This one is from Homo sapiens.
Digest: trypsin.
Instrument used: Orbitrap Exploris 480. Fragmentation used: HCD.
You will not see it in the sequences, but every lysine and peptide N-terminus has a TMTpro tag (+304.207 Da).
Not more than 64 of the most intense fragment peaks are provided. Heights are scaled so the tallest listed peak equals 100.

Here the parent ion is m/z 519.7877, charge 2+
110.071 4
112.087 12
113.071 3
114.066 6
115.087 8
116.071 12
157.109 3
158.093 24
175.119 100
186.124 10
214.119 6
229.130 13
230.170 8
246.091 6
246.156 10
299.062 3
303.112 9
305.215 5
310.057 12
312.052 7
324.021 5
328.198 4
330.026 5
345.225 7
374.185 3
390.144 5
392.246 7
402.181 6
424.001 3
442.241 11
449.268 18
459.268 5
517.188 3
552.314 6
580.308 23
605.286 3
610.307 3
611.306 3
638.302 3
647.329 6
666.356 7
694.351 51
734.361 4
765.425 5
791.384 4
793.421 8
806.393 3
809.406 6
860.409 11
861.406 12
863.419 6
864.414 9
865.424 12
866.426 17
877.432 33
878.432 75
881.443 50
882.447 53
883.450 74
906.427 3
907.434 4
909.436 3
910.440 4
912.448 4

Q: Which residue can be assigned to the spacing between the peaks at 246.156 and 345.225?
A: They sit 99.069 apart, and that matches valine (V) (residue mass 99.068).

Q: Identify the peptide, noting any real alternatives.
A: SGMNVAR (prob. 0.99)

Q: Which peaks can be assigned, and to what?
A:
175.12,y1
246.16,y2
345.23,y3
459.27,y4
647.33,y6
392.25,b1
449.27,b2
580.31,b3
694.35,b4
793.42,b5
157.11,y1-H2O
158.09,y1-NH3
229.13,y2-NH3
328.20,y3-NH3
442.24,y4-NH3
552.31,a3
666.36,a4
765.43,a5
303.11,internal-GMN
402.18,internal-GMNV
112.09,imm. R-NH3
305.22,whole tag

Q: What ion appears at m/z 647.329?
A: m/z: 647.329 | Ion: y6 | Description: the last 6 residues (GMNVAR), charge 1+